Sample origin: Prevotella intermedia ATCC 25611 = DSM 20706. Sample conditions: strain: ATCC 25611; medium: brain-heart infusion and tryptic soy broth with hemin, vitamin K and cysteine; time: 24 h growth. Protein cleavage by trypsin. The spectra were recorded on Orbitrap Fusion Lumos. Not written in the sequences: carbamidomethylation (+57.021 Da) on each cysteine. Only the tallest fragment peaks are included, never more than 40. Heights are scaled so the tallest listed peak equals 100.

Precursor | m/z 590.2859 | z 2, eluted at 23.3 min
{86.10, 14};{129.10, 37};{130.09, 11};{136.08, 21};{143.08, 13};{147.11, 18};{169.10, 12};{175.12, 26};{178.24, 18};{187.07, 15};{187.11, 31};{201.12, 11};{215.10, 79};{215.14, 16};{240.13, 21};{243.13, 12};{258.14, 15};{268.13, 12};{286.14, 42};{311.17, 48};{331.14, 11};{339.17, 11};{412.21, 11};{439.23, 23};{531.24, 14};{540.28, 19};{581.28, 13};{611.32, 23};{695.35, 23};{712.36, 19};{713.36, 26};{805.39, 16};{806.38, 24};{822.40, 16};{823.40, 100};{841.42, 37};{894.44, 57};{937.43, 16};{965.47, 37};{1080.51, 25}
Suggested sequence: VDAAQ(-nh3)TATYTR (0.75)
Ions assigned:
y7	823.40
b2	215.10
y8	894.44
b3	286.14
y9	965.47
a2	187.11
y1	175.12
y10	1080.51
y5	611.32
y3	439.23
immonium Y	136.08
y6	712.36
y4	540.28
y7-H2O	805.39
internal DA	187.07
a3	258.14
internal AA	143.08
parent-H2O^2+	581.28
b3-H2O	268.13
b4-H2O	339.17